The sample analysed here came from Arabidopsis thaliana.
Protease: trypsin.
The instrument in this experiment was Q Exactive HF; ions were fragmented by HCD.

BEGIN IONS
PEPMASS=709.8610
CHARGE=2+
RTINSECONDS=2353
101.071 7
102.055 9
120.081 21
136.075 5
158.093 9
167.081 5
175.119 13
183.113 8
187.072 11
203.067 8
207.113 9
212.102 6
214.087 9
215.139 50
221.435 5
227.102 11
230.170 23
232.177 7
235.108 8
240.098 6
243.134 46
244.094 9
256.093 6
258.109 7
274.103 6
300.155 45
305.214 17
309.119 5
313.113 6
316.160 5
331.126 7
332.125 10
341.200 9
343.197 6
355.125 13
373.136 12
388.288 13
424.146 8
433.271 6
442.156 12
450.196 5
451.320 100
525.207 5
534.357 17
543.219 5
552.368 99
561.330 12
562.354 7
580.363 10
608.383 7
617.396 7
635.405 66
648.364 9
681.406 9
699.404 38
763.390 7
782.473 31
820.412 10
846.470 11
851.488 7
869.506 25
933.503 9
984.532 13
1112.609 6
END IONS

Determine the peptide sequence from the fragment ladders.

Precursor: m/z 709.8610; charge: 2+; neutral mass: 1417.707 Da.

Series: y; read from: C-terminus; start: water plus a proton (19.018):
y1 451.320: +432.302 = K(+304.21)
y2 552.368: +101.048 = T
y3 699.404: +147.036 = M(+15.99)
y4 846.470: +147.066 = F
y5 933.503: +87.033 = S
Mass difference, last y ion to MH+: 485.21 = a gap, left open

From a start of one proton (1.007), the b ions read from the N-terminal end:
b2 243.134: +242.127 = a gap that fits E + L/I (order open)
b3 300.155: +57.021 = G

Between the cleavages of b 300.155 and y 933.503, by the precursor mass: 186.06 = a gap that fits W, or A + D, or E + G (order open)

These steps get as far as <gap 242.127>G<gap 186.06>SFM(+15.99)TK(+304.21), leaving the gaps open.

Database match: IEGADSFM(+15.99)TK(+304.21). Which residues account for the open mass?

242.127: IE, 242.127 by calculation
186.06: AD, 186.064 by calculation
The peptide's calculated mass is 1417.708 Da.

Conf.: 99%
Explained peaks: 102.055: imm(E) | 120.081: imm(F) | 187.072: internal-EG | 203.067: internal-DS | 207.113: internal-SF-CO | 215.139: a2 | 235.108: internal-SF | 240.098: internal-EGA-H2O | 243.134: b2 | 244.094: internal-GAD | 256.093: internal-ADS-H2O | 258.109: internal-EGA | 274.103: internal-ADS | 300.155: b3 | 305.214: cleaved tag | 331.126: internal-GADS | 373.136: internal-EGAD | 451.320: y1 | 534.357: y2-H2O | 552.368: y2 | 635.405: y3-CH4SO | 699.404: y3 | 782.473: y4-CH4SO | 846.470: y4 | 869.506: y5-CH4SO | 933.503: y5 | 984.532: y6-CH4SO